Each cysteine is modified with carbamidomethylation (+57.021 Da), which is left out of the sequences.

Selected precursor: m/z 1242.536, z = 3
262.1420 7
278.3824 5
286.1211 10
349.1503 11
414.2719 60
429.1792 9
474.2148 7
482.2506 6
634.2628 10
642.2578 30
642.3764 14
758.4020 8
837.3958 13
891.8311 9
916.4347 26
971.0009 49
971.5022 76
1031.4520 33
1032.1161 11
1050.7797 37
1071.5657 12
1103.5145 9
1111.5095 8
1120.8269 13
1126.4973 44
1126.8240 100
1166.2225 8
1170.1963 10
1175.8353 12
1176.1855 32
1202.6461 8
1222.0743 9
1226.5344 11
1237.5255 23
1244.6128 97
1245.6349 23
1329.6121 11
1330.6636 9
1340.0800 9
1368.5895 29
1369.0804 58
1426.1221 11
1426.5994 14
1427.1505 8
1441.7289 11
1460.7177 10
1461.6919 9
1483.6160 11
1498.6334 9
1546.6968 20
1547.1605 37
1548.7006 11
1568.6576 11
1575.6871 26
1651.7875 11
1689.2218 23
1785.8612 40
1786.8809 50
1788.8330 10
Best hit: SNFPMGPGSDGPMGGMGGMEPHHMNGSLGSGDIDGLPK - 0.90
Chemical formula: C154H237N45O53S5
Calculated mass: 3724.5837 Da
Explained intensity: 24%
Backbone bonds with an ion: 11 of 37
Protein match: Single-stranded DNA-binding protein 3 (SSBP3, Q9BWW4)
Location: 308-345
Observed mass: 3724.586 Da
Stretches of unproven order: S1-F3, P4-G6, P7-S9, P12-M16, G17-E20, P21-H23, M24-S27, L28-D32, I33-D34, G35-K38
Peak identities: y4 = 414.2719 | y28(2+) 13C = 1369.0804 | y28(2+) = 1368.5895 | y18(2+) = 916.4347 | y35(2+) = 1689.2218 | y32(2+) = 1546.6968 | y6 = 642.3764 | y11 = 1071.5657 | y29(2+) = 1426.1221 | b3 = 349.1503 | y15 = 1460.7177 | b6 = 634.2628 | b4-NH3 = 429.1792 | y22(2+) = 1103.5145 | y27(2+) = 1340.0800

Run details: The sample under study is from Homo sapiens. Sample conditions: strain: LoVo. The peptides result from digestion with trypsin. Fragmented by HCD.